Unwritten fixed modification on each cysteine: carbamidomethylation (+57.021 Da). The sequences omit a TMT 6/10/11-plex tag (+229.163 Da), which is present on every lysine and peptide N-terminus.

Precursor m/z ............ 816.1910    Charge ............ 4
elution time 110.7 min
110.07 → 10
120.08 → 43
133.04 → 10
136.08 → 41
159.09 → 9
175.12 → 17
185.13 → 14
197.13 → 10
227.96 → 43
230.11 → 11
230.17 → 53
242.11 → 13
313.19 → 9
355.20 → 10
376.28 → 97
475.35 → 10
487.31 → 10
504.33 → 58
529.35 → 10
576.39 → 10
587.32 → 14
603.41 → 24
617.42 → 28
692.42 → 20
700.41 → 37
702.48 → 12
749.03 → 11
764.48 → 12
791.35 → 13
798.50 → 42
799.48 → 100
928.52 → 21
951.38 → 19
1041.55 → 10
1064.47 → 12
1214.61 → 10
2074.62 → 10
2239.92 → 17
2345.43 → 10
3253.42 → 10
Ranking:
1. DELIVEGNDIESVSGSAALIQQSTTVK (prob. 0.90)
Modified residues: only the fixed ones
Precursor mass error: -1.4 ppm
Share of listed intensity explained: 41%
Bonds covered: 9 of 26
Order not fixed by the main ion series: D1-L3, G7-D9, I10-Q22, S23-T24
Assigned peaks: {"y_1": 376.28, "y_2": 475.35, "y_3": 576.39, "y_5": 764.48, "b_3": 587.32, "b_4": 700.41, "b_5": 799.48, "b_6": 928.52, "b_9": 1214.61, "int(SAA)": 230.11, "whole tag": 230.17}

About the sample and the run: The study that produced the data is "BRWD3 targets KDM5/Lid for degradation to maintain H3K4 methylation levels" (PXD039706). Source organism: Drosophila melanogaster. Experimental condition: material: embryos; time: 18-24 h after egg laying; extract: anti-HA immunoprecipitation; mixed conditions: BRWD3-HA IP and Oregon-R control IP, 3 replicates each. The peptides come from proteins digested with trypsin. Run on Orbitrap Fusion, fragmented with HCD.